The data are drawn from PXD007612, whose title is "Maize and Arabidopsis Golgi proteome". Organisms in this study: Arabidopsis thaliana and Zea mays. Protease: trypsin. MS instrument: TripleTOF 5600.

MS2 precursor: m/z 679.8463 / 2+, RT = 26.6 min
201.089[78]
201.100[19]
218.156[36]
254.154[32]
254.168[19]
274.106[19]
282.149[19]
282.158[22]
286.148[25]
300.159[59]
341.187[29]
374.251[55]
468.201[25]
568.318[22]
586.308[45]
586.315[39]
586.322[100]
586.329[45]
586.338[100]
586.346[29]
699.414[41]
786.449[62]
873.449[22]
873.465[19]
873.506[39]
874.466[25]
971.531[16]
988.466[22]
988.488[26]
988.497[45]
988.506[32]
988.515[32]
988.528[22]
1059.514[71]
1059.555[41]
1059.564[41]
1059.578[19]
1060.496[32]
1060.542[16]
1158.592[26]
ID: EAVADSSLPDGVAK (confidence 0.99)
Modifications: none | Molecular formula: C57H95N15O23 | Calculated monoisotopic mass: 1357.6725 Da | Share of listed intensity explained: 48% | Bonds covered: 9 of 13 | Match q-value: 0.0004 | Measured neutral mass: 1357.678 Da | Order taken from the database: E1-A2, P9-D10, G11-V12, A13-K14
Fragment annotation:
201.089,b2
218.156,y2
274.106,internal ADS
282.149,b3-H2O
300.159,b3
341.187,y7-H2O^2
374.251,y4
468.201,b5-H2O
568.318,y6-H2O
586.322,y6
699.414,y7
786.449,y8
873.465,y9
988.497,y10
1059.514,y11
1158.592,y12